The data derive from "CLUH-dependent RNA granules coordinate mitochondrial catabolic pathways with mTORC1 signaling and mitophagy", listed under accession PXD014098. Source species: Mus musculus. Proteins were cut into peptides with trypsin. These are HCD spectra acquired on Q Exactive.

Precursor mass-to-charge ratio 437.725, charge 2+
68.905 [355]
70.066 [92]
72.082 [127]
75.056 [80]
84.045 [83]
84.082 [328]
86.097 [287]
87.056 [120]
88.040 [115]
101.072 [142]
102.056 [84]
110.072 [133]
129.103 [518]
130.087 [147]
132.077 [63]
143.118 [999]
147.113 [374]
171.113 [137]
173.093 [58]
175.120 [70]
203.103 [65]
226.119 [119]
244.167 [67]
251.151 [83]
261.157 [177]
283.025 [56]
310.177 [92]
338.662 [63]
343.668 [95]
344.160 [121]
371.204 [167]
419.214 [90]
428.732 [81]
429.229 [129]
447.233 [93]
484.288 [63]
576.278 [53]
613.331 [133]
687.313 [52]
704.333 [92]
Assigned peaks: {"y_1 +K": 147.113, "y_2 +Y": 310.177, "y_3 +H": 447.233, "y_4 +E": 576.278, "y_5 +Q": 704.333, "b_2 +GI": 171.113, "y_1-H2O": 129.103, "y_1-NH3": 130.087, "y_5-NH3": 687.313, "y_5-H2O^2": 343.668, "y_5-NH3^2": 344.160, "a_2": 143.118, "imm(E-H2O)": 84.045, "imm(K-NH3)": 84.082, "imm(L/I)": 86.097, "imm(Q)": 101.072, "imm(E)": 102.056, "imm(H)": 110.072}
Best match: GIQEHYK [almost certain, 98%]
Chemical formula: C39H59N11O12
Matched intensity: 62%
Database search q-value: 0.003
Protein match: LYR motif-containing protein 9 (Lyrm9, Q3UN90)
Protein positions: 31-37
Observed mass: 873.435 Da